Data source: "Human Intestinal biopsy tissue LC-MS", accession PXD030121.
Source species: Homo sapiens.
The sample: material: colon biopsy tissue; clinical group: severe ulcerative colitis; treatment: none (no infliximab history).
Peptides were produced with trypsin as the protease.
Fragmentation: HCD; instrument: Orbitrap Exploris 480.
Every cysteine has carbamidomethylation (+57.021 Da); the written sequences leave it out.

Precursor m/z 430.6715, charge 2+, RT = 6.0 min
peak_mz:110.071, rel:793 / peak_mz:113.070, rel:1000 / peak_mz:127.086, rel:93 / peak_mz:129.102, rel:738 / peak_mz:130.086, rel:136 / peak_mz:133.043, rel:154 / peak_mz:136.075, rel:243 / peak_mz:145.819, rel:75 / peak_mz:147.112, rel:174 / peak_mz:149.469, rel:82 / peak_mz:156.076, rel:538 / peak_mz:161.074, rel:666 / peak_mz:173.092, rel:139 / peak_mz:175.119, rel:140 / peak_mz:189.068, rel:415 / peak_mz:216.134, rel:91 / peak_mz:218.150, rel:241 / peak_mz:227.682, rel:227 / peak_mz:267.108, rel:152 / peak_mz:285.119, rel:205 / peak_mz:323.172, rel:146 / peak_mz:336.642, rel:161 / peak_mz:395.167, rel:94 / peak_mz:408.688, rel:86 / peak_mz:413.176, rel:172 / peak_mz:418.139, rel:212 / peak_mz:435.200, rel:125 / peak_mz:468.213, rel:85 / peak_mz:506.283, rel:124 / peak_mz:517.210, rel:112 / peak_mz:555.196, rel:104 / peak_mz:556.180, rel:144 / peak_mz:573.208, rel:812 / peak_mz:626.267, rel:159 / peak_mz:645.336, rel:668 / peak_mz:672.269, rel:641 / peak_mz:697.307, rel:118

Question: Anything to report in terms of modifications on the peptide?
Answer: No reportable modification.

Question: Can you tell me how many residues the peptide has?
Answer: 7 residues.

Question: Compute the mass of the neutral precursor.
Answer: 859.328 Da, obtained as 2 × (m/z − 1.00728).

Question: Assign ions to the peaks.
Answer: {"156.076": "y1", "285.119": "y2", "413.176": "y3", "573.208": "y4", "672.269": "y5", "336.642": "y5(2+)", "189.068": "b2", "267.108": "y2-H2O", "395.167": "y3-H2O", "555.196": "y4-H2O", "556.180": "y4-NH3", "161.074": "a2", "418.139": "internal-CQE", "110.071": "imm(H)", "133.043": "imm(C(cam))"}

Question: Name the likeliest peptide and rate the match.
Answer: GMVCQEH (confidence 0.99)

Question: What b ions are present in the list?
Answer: b2.

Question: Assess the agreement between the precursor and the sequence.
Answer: Expected m/z 430.6731; deviation -3.7 ppm.

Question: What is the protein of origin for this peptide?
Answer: IgGFc-binding protein (FCGBP, Q9Y6R7), residues 1616 to 1622.

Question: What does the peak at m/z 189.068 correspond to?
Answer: m/z 189.068 is b2: the first 2 residues (GM), charge 1+.